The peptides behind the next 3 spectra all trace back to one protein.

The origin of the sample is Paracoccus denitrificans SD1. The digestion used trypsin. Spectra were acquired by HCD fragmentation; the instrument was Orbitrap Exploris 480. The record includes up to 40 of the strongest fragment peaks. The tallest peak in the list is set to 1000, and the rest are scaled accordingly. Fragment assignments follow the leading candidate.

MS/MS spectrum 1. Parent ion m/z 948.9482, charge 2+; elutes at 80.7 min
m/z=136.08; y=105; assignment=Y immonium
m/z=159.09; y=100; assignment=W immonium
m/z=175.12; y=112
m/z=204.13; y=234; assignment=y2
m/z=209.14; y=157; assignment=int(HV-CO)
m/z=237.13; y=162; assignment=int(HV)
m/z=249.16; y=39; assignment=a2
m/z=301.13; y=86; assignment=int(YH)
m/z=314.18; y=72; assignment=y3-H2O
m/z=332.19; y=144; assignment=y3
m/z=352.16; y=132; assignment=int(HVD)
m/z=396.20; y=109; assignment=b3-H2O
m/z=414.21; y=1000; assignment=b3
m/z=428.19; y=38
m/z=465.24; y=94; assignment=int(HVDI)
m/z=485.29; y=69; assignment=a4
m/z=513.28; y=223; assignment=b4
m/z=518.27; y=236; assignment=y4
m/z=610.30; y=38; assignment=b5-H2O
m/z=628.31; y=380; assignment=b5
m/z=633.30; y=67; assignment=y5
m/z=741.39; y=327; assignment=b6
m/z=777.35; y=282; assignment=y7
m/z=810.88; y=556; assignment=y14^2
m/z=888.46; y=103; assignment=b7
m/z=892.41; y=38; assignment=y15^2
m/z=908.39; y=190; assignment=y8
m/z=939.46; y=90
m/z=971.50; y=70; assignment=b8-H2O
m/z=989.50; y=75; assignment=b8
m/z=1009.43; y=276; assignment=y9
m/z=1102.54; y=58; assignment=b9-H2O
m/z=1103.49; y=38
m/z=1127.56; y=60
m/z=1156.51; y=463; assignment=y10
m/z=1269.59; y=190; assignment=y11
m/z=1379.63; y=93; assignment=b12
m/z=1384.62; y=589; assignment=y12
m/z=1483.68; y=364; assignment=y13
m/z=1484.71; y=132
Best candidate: LYHVDIFTMGSDWQGK
How sure: almost certain
Other contenders: none in contention

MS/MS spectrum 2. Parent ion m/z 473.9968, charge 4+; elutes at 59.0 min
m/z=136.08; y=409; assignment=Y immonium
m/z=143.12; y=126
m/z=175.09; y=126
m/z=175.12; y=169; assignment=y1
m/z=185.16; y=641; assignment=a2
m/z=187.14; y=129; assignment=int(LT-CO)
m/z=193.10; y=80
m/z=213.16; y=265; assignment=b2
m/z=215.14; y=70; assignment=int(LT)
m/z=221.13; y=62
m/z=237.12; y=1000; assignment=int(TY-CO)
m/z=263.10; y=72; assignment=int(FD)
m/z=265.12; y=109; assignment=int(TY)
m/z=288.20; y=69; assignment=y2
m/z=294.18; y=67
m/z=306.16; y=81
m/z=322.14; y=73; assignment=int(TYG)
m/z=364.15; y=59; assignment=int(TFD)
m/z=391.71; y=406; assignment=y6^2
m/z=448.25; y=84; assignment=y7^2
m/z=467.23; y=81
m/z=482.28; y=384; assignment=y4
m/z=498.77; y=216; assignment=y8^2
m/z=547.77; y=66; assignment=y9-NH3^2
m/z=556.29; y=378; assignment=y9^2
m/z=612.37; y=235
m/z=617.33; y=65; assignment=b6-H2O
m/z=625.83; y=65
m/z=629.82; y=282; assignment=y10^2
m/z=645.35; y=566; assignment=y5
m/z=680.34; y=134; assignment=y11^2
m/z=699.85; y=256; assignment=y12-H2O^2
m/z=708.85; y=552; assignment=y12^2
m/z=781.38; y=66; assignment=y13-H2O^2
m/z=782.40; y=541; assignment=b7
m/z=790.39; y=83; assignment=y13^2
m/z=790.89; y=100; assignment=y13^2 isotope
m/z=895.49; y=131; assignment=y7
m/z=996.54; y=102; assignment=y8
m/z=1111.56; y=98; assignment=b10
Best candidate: VLTYGTFDTLHYGHIR
How sure: almost certain
Other contenders: none in contention

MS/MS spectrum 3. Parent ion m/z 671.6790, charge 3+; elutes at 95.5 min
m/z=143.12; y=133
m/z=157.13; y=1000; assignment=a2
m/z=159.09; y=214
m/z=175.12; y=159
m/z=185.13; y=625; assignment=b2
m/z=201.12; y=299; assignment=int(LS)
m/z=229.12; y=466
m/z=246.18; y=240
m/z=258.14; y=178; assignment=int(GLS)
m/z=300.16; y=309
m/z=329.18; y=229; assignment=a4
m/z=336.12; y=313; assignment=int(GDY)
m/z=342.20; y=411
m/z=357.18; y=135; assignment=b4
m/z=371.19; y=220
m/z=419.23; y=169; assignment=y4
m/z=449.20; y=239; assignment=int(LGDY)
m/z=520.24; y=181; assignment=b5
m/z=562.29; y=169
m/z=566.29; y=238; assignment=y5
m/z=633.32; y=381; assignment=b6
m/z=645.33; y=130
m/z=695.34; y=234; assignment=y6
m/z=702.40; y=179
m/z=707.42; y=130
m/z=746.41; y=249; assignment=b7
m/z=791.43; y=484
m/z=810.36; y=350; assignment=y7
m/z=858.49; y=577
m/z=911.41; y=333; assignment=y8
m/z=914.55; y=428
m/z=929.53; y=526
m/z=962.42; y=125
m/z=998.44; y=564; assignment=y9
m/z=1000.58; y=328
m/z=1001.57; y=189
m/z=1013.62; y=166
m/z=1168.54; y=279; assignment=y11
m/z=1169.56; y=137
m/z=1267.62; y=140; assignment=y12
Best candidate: ALGDYLIVGLSTDEFNASK
How sure: almost certain
Other contenders: none in contention

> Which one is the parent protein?
Glycerol-3-phosphate cytidylyltransferase (Pden_5025, A1BC41).

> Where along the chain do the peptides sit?
VLTYGTFDTLHYGHIR (4-19), ALGDYLIVGLSTDEFNASK (26-44), LYHVDIFTMGSDWQGK (83-98).

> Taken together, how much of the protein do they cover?
51 of the 144 residues, or 35%.